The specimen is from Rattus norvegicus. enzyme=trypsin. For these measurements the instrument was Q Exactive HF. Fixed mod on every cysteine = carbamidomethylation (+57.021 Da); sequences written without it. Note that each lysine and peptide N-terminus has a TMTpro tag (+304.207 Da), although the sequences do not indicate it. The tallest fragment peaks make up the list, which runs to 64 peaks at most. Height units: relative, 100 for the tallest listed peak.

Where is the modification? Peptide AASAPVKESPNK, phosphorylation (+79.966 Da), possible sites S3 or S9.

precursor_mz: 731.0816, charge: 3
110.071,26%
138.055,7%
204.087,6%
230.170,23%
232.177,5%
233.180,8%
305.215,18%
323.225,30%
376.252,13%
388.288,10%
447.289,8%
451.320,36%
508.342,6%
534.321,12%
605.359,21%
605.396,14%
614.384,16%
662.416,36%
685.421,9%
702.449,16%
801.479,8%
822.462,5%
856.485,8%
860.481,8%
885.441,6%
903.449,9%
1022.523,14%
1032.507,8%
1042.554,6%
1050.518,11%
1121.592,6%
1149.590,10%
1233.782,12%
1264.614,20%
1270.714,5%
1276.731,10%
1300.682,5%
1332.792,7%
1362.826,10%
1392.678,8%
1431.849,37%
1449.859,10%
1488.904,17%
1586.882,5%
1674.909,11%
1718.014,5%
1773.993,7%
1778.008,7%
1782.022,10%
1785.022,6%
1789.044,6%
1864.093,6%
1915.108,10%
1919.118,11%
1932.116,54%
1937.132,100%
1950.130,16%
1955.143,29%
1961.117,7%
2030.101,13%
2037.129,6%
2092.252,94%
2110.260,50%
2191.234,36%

The site is S9: AASAPVKES[Phospho]PNK. S9 accounts for b3 at 534.321, b4 at 605.359 and b7 at 1233.782, which S3 cannot do.

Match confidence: very high
Matched peaks:
b9-H3PO4	1431.85
y3	662.42
p	2191.23
y1	451.32
b4	605.36
intact tag	305.22
y8-H3PO4	1488.90
internal PVKES[Phospho]P	1022.52
b1	376.25
b3	534.32
b7	1233.78
b8	1362.83
b2	447.29
y5-H3PO4	860.48
b6	801.48
y11-H3PO4	1718.01
y8	1586.88